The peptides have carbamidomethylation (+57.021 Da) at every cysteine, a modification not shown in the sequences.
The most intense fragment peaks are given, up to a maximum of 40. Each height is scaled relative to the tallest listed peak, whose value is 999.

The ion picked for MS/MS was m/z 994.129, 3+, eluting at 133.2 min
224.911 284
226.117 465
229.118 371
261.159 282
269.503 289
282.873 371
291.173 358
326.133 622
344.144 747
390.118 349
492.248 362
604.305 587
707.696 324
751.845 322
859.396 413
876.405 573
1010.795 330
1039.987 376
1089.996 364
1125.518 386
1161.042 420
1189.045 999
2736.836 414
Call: EVDFIGAAEACRGEINSWVEQQTENK
Confidence in the match: 0.60
Neutral mass: 2979.365 Da
Marked peaks: y7 876.405; y21++ 1189.045; b2 229.118; b3 344.144; b3-H2O 326.133; internal-FI 261.159

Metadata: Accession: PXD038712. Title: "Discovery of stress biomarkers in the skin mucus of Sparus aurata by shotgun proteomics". The sample analysed here came from Sparus aurata. The sample: material: skin mucus; treatment: hypoxia. Digestion of the proteins employed trypsin. Instrument of acquisition: Q Exactive.